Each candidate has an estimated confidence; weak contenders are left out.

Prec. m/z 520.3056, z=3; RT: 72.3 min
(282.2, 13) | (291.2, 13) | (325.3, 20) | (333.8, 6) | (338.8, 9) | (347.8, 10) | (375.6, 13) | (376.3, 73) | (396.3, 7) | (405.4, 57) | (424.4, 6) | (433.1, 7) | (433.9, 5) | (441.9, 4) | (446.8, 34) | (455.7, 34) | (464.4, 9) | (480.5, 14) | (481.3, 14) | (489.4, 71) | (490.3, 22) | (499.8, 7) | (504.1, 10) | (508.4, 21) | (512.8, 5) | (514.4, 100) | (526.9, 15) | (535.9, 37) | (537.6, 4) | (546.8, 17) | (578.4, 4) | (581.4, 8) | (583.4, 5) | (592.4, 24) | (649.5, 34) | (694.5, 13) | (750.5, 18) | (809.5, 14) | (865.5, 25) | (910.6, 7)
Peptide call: (+229.16)-LHTLDTC(+57.02)LK(+229.16) (secure)
PTMs: a TMT 6/10/11-plex tag on the N-terminus, carbamidomethylation on C7 and a TMT 6/10/11-plex tag on K9; Monoisotopic mass: 1557.8954 Da; Mass error: -0.3 ppm; Intensity explained: 84%; Source protein: FAST kinase domain-containing protein 2, mitochondrial (FASTKD2, Q9NYY8); Residues: 540-548; Species: Homo sapiens
Explained peaks: {"514.4": "precursor-H2O³⁺", "376.3": "y1", "489.4": "y2", "405.4": "b5²⁺", "535.9": "b7²⁺", "446.8": "b6-H2O²⁺", "455.7": "b6²⁺", "649.5": "y3", "865.5": "y5", "592.4": "b8²⁺", "490.3": "y2+i", "325.3": "y3²⁺", "750.5": "y4", "526.9": "b7-H2O²⁺", "480.5": "b2", "809.5": "b5", "291.2": "b3²⁺", "694.5": "b4", "375.6": "y4²⁺", "347.8": "b4²⁺", "338.8": "b4-H2O²⁺", "581.4": "b3", "396.3": "b5-H2O²⁺", "910.6": "b6", "424.4": "y5-H2O²⁺", "583.4": "b8-H2O²⁺"}

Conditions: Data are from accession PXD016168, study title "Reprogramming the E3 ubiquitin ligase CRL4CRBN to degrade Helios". Species sampled: Homo sapiens. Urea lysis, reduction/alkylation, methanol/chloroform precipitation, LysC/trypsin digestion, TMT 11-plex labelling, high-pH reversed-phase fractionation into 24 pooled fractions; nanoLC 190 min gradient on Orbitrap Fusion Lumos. Sample details: run type: fraction series; strain: Jurkat; material: cells; health: T-cell acute lymphoblastic leukemia cell line; time: 4 hours; tmt channels: vehicle (DMSO) x3, ALV1 1 µM, ALV2 1 µM; fraction: 14. Peptides were produced with trypsin as the protease. Fragment spectra were generated by CID and measured on Orbitrap Fusion Lumos. The fragment scans are low resolution (about ±0.5 m/z).